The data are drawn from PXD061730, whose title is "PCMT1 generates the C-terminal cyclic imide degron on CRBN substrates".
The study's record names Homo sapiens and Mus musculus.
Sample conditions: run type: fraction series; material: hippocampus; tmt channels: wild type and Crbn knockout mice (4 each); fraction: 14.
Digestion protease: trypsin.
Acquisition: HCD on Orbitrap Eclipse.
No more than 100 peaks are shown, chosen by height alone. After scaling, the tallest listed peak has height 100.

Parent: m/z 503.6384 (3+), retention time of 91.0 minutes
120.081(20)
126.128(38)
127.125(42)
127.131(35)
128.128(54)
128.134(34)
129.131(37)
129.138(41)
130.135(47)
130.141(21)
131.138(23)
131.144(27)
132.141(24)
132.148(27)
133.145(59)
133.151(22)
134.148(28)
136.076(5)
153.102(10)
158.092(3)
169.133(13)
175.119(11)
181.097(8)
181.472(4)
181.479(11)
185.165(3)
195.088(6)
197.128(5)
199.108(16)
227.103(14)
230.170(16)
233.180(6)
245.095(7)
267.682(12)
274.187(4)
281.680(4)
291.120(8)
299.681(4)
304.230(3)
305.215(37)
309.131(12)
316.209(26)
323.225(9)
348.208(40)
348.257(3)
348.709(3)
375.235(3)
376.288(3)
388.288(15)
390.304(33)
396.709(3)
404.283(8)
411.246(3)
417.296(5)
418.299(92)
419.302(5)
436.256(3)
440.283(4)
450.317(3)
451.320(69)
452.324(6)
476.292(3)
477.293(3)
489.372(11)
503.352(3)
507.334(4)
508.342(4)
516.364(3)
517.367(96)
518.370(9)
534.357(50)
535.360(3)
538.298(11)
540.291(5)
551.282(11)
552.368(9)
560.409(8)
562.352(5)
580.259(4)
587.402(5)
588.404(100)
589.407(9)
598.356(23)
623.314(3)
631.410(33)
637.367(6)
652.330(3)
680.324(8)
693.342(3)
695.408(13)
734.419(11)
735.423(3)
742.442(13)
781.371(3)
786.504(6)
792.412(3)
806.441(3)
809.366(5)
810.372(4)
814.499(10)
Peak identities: 451.32 = y1 +K(+304.21) | 598.36 = y2 +M(+15.99) | 299.68 = y2^2 | 695.41 = y3 +P | 348.21 = y3^2 | 418.30 = b1 +(+304.21)-L | 517.37 = b2 +V | 588.40 = b3 +A | 814.50 = b5 +PE | 534.36 = y2-64 | 267.68 = y2-64^2 | 631.41 = y3-64 | 316.21 = y3-64^2 | 806.44 = y4-18 | 390.30 = a1 | 489.37 = a2 | 560.41 = a3 | 786.50 = a5 | 199.11 = int. PE-28 | 227.10 = int. PE | 245.10 = int. PM(+15.99) | 305.22 = intact tag | 126.13 = reporter | 127.13 = reporter | 127.13 = reporter | 128.13 = reporter | 128.13 = reporter | 129.13 = reporter | 129.14 = reporter | 130.14 = reporter | 130.14 = reporter | 131.14 = reporter | 131.14 = reporter | 132.14 = reporter | 132.15 = reporter | 133.15 = reporter | 133.15 = reporter | 134.15 = reporter | 348.71 = y3^2 M+1 | 419.30 = b1 M+1 | 452.32 = y1 M+1 | 518.37 = b2 M+1 | 535.36 = y2-64 M+1 | 589.41 = b3 M+1
Rank 1: (+304.21)-LVAPEPM(+15.99)K(+304.21), 98%
Molecular formula: C56[13C]14H119N11[15N]4O18S; Species: Mus musculus; Measured neutral mass: 1507.893 Da